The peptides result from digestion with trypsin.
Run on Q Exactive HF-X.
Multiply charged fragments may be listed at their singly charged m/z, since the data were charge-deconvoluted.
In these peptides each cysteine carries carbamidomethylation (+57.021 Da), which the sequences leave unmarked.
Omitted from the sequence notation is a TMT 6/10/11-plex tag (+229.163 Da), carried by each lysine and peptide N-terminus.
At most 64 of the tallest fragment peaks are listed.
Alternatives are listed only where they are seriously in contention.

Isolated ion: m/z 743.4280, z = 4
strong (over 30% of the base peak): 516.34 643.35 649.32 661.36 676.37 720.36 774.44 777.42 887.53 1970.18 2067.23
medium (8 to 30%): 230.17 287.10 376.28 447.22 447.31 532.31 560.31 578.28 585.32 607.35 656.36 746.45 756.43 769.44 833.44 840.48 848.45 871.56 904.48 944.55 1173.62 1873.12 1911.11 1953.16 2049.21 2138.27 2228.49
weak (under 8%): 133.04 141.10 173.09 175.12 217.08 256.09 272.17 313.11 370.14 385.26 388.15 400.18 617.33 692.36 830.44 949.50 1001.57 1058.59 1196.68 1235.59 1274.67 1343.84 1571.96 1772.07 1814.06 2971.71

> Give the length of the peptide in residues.
22 residues long.

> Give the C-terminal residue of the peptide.
Arginine, written R.

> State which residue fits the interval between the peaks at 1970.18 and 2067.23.
Observed difference: 97.05. Matching residue: proline (P). Residue mass: 97.05.

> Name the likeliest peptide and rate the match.
1. SM[Oxidation]GGAAIAPPTSLVEKDKELPR: confident, 99%

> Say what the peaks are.
175.12 [y1]; 272.17 [y2]; 385.26 [y3]; 871.56 [y5]; 1343.84 [y7]; 1571.96 [y9]; 1772.07 [y11]; 1873.12 [y12]; 1970.18 [y13]; 2067.23 [y14]; 2138.27 [y15]; 578.28 [b4]; 649.32 [b5]; 720.36 [b6]; 833.44 [b7]; 904.48 [b8]; 1953.16 [y13-NH3]; 2049.21 [y14-H2O]; 585.32 [b5-CH4SO]; 656.36 [b6-CH4SO]; 769.44 [b7-CH4SO]; 840.48 [b8-CH4SO]; 692.36 [a6]; 230.17 [tag ion]

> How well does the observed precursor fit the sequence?
Taking 743.4280 as the calculated m/z, the error equals 0.0 ppm.

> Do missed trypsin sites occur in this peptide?
No cut occurred after K16 and K18, so the count is 2.

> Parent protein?
Splicing factor 45 (RBM17, Q96I25), residues 169 to 190.

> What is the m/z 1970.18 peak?
At m/z 1970.18: y13, corresponding to the last 13 residues (PTSLVEKDKELPR), charge 1+.